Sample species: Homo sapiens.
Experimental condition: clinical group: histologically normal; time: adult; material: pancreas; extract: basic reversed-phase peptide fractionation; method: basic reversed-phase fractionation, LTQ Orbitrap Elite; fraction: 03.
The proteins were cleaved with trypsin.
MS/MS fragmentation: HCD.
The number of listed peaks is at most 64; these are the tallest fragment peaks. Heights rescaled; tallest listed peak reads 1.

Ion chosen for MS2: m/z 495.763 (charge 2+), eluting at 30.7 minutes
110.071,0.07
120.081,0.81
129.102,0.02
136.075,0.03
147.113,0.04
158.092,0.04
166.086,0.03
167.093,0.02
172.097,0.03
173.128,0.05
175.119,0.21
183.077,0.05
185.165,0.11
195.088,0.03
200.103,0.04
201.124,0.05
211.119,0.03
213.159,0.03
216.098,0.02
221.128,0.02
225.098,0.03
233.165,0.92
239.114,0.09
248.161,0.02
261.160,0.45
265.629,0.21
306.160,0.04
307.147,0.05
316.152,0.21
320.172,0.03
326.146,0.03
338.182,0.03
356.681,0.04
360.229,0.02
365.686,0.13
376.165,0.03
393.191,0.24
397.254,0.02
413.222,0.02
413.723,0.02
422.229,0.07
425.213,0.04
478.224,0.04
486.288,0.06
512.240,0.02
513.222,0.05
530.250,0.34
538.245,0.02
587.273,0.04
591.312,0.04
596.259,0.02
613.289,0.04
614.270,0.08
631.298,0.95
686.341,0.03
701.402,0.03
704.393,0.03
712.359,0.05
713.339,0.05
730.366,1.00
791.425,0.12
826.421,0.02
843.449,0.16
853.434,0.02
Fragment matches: y1 at 175.12 | y2 at 306.16 | y3 at 393.19 | y4 at 530.25 | y4^2 at 265.63 | y5 at 631.30 | y5^2 at 316.15 | y6 at 730.37 | y6^2 at 365.69 | y7 at 843.45 | y7^2 at 422.23 | b2 at 261.16 | b3 at 360.23 | y1-17 at 158.09 | y3-17 at 376.17 | y4-18 at 512.24 | y4-17 at 513.22 | y5-18 at 613.29 | y5-17 at 614.27 | y5-18^2 at 307.15 | y6-18 at 712.36 | y6-17 at 713.34 | y6-18^2 at 356.68 | y7-17 at 826.42 | y7-18^2 at 413.22 | a2 at 233.17 | int(VT-28) at 173.13 | int(LV-28) at 185.17 | int(VT) at 201.12 | int(TH-28) at 211.12 | int(LV) at 213.16 | int(HS) at 225.10 | int(TH) at 239.11 | int(VTH-18) at 320.17 | int(THS) at 326.15 | int(VTH) at 338.18 | int(VTHS) at 425.21 | H immonium at 110.07 | F immonium at 120.08 | y7-18^2 13C at 413.72
What it could be:
* FLVTHSMR [99%]
Mods: none | Molecular formula: C44H71N13O11S | Matched intensity: 90% | Source protein: Protein disulfide-isomerase A2 (PDIA2, Q13087) | Residues: 250-257 | Neutral mass: 989.511 Da | Residues whose order the peaks leave open: none